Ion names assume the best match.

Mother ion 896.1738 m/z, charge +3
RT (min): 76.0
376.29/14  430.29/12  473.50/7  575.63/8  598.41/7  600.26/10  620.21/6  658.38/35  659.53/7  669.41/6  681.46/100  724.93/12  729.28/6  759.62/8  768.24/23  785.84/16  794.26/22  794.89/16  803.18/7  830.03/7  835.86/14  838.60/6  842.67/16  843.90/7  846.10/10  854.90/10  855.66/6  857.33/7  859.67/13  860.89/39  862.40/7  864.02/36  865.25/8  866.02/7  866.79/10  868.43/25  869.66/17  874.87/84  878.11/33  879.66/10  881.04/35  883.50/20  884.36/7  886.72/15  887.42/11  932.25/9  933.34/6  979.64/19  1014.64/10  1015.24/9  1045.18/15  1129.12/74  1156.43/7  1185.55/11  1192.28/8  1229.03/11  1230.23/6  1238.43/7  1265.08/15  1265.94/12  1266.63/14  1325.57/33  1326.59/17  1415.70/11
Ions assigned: 681.46 (b11++); 1129.12 (y21++); 658.38 (y4); 1325.57 (y12); 979.64 (b18++); 1326.59 (y12 isotope); 1045.18 (y19++); 376.29 (y1); 724.93 (b12++); 430.29 (b2); 1185.55 (y22++); 1015.24 (b19++); 575.63 (b9++); 857.33 (y6); 659.53 (y4 isotope); 598.41 (b4); 1156.43 (b22++); 838.60 (y15-H2O++); 729.28 (y5); 620.21 (y11++)
Candidate: [TMT6plex]-SLPAPVAQRPDSPGGGLQAPGQK[TMT6plex]
Confidence in the match: very strong, 99%
Modified residues: a TMT 6/10/11-plex tag on the N-terminus and a TMT 6/10/11-plex tag on K23
Formula: C112[13C]8H198N32[15N]2O35
Calculated mass: 2685.4968 Da
Explained intensity: 38%
Bonds covered: 10 of 22
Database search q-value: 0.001
Protein match: Intracellular hyaluronan-binding protein 4 (HABP4, Q5JVS0)
Position in protein: 97-119

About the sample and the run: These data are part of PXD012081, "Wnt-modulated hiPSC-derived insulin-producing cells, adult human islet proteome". Sampled organism(s): Homo sapiens. Sample details: run type: fraction series; material: hiPSC-derived pancreatic endocrine cells and adult pancreatic islets (mixed in TMT pool); extract: basic pH reversed-phase peptide fraction. The protease used was trypsin. Mass spectrometer Orbitrap Fusion, fragmentation CID. Fragment masses are of low resolution, good to about 0.5 m/z.